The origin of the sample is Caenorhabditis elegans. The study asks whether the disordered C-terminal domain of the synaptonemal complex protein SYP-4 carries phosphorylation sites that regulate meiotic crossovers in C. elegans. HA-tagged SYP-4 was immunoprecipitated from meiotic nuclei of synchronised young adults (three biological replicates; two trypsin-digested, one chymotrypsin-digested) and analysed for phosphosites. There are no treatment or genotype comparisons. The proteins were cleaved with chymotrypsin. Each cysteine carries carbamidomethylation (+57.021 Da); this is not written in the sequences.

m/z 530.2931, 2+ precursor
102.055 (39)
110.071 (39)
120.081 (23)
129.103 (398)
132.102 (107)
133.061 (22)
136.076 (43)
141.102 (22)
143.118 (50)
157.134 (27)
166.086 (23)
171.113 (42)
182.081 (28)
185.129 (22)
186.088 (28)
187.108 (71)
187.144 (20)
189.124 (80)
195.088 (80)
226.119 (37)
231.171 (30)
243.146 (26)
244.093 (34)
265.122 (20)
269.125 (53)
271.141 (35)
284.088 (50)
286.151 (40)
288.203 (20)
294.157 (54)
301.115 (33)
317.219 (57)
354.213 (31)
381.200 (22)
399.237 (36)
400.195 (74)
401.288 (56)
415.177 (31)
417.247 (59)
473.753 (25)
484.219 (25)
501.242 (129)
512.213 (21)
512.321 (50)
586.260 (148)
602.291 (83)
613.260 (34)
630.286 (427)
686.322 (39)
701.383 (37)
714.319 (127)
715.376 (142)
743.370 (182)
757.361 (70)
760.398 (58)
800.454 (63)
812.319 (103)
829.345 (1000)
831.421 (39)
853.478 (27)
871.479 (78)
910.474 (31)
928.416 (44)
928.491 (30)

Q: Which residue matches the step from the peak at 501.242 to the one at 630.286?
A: Spacing 129.044 -> glutamate (E), residue mass 129.043.

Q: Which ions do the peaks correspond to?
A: 132.102 (y(1)); 189.124 (y(2)); 317.219 (y(3)); 501.242 (b(4)); 630.286 (b(5)); 743.370 (b(6)); 928.491 (b(8)); 171.113 (y(2)-H2O); 484.219 (b(4)-NH3); 613.260 (b(5)-NH3); 910.474 (b(8)-H2O); 602.291 (a(5)); 715.376 (a(6)); 102.055 (imm. E)

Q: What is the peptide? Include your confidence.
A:
1. RNTEEIKGL [0.99]